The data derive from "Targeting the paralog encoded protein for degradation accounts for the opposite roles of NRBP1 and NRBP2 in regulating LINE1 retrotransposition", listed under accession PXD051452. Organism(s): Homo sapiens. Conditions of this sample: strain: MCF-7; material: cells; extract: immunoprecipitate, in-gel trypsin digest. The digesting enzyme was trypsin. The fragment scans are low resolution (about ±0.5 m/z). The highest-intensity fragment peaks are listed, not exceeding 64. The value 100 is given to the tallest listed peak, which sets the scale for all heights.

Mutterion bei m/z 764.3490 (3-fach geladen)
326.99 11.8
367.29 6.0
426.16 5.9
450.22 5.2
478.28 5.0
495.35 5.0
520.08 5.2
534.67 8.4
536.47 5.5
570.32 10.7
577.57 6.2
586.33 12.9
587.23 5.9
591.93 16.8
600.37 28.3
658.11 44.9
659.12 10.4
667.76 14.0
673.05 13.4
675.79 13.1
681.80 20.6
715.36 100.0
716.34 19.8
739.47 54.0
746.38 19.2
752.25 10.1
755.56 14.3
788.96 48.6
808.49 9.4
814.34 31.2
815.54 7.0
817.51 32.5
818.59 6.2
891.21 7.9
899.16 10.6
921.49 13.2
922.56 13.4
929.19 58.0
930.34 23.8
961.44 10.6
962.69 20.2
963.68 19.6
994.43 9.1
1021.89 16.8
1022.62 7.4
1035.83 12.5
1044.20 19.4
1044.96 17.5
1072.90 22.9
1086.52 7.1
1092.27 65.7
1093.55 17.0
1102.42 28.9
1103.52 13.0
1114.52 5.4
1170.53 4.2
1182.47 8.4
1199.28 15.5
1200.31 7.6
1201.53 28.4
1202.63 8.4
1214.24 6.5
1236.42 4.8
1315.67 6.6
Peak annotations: 715.36 y6 | 1092.27 y9 | 929.19 y8 | 739.47 b12^2+ | 788.96 b13^2+ | 658.11 y5 | 817.51 b14^2+ | 814.34 y7 | 600.37 b10^2+ | 930.34 y8 iso1 | 1072.90 b18^2+ | 681.80 b11^2+ or y17^3+ | 962.69 b16^2+ | 716.34 y6 iso1 | 1044.20 b17^2+ | 1021.89 y17^2+ | 1199.28 b10 | 667.76 y11^2+ | 899.16 b15^2+ | 659.12 y5 iso1 | 534.67 b9-18^2+ | 891.21 y15^2+ | 1200.31 b10 iso1
Matches:
1. TM(+15.99)DFGKFDQIYDVGYQYGK 0.99
PTMs: oxidation on M2; Explained intensity: 61%; Backbone bonds with an ion: 12 of 18; Protein: Patatin-like phospholipase domain-containing protein 6 (PNPLA6, Q8IY17); Residues the ladder does not order: T1-M2, D3-F4, G5-D8, Q9-I10